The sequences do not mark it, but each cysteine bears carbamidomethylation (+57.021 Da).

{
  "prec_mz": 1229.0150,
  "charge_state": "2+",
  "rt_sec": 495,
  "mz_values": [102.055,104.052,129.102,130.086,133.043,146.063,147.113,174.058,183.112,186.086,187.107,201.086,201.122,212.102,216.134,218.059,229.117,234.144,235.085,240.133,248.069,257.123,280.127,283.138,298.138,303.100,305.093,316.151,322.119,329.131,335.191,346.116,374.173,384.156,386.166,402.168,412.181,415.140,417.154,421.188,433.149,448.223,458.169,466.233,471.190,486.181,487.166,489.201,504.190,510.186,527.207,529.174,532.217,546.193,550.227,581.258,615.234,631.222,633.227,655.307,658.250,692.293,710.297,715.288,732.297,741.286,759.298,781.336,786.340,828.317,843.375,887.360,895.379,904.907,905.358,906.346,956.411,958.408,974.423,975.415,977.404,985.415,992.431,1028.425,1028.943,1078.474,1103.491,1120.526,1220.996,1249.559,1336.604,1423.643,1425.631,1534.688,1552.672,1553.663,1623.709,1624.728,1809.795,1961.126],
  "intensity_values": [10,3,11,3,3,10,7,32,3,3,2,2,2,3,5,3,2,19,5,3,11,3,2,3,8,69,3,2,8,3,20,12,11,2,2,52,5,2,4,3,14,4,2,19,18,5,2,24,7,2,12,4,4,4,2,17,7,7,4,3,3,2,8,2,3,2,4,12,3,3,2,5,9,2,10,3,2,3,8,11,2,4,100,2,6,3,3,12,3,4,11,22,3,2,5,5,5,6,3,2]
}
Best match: (ac)-MEVSCGQAESSEKPNAEDMTSK, probability 99%
PTMs: acetylation on the N-terminus
Calculated mass: 2456.0142 Da
Error: +0.5 ppm
Share of listed intensity explained: 83%
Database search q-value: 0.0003
Precursor neutral mass: 2456.015 Da
Residues the ladder does not order: G6-Q7
Matched peaks: y9 at 992.431, b2 at 303.100, b3 at 402.168, b1 at 174.058, b4 at 489.201, y13 at 1423.643, y3 at 335.191, y4 at 466.233, y2 at 234.144, b4-H2O at 471.190, y5 at 581.258, internal-SCGQ at 433.149, internal-PNAED at 527.207, y7 at 781.336, y10 at 1120.526, internal-CGQ at 346.116, y9-NH3 at 975.415, y1-H2O at 129.102, internal-SC at 248.069, a3 at 374.173, y12 at 1336.604, b8 at 905.358, imm(E) at 102.055, a1 at 146.063, y8 at 895.379, y9-H2O at 974.423, y6 at 710.297, internal-EVS-H2O at 298.138, b5-H2O at 631.222, y1 at 147.113, internal-PNAE at 412.181, y14 iso1 at 1553.663, y15 at 1623.709, y2-H2O at 216.134, y14 at 1552.672, internal-CGQA at 417.154, y11 at 1249.559, y4-H2O at 448.223, internal-SCG at 305.093, internal-PNAEDM at 658.250, imm(M) at 104.052, y1-NH3 at 130.086, internal-GQ at 186.086, internal-PNA at 283.138, internal-PN at 212.102, internal-GQA at 257.123, internal-CG at 218.059, y10-NH3 at 1103.491, imm(C(cam)) at 133.043, internal-EV-CO at 201.122, y19++ at 1028.425, b3-H2O at 384.156, internal-AE at 201.086, internal-VS at 187.107, internal-GQAE at 386.166, internal-EVS at 316.151, y17++ at 904.907, internal-EV at 229.117, y6-H2O at 692.293

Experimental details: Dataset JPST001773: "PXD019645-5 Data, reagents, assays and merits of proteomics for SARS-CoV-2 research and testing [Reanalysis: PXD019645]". Protease for the digest: trypsin. Run on Orbitrap Fusion Lumos.